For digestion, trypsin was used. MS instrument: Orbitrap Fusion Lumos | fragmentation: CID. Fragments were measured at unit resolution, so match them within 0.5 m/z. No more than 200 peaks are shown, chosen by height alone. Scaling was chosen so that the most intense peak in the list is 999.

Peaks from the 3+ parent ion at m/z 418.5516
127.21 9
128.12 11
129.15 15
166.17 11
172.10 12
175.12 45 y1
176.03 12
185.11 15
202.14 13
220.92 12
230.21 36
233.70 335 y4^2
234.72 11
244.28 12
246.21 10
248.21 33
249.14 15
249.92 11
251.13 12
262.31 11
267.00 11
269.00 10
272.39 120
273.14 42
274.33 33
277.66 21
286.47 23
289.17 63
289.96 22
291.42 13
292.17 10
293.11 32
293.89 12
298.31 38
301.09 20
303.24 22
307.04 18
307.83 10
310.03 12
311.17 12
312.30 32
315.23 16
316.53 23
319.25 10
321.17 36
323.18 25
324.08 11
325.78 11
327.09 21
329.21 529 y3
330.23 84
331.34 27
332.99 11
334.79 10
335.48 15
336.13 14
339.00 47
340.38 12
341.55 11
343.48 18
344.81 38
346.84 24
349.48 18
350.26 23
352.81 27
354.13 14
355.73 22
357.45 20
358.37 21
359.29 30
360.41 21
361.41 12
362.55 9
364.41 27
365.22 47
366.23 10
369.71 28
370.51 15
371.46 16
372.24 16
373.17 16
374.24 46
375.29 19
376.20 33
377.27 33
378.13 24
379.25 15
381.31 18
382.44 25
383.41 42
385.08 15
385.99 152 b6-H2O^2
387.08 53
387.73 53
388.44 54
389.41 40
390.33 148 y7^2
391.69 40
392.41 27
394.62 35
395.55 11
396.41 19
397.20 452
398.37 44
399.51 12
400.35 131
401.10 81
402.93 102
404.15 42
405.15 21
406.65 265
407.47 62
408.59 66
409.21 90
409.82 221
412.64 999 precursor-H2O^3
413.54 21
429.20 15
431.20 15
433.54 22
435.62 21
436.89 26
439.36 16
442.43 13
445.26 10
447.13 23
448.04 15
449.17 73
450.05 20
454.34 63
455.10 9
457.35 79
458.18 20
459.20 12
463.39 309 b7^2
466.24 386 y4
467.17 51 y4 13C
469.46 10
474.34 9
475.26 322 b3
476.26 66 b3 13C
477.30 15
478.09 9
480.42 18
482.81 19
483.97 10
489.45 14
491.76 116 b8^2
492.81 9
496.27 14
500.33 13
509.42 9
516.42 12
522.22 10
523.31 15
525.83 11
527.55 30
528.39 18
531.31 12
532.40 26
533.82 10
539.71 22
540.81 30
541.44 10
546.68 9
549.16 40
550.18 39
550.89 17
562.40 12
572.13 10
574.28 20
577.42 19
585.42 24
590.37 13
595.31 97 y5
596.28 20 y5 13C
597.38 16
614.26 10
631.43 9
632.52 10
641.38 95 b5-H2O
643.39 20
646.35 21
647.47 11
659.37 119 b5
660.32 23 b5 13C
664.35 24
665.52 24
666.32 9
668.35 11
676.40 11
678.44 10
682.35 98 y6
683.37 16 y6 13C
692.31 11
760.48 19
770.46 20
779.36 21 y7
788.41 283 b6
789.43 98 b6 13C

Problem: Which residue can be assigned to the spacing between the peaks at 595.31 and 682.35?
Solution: A gap of 87.04 fits serine (S), residue mass 87.03.

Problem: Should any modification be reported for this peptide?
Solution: Yes, as follows: a TMT 6/10/11-plex tag on the N-terminus.

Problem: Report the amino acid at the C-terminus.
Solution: Arginine (R).

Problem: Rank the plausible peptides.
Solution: (+229.16)-ASSPSEHGPR
Posterior probability: 99%
Other possibilities: none

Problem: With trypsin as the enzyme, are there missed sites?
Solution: The peptide contains none.

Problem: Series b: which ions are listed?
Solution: b3, b5, b6, b7 and b8.

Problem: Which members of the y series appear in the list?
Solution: y1, y3, y4, y5, y6 and y7.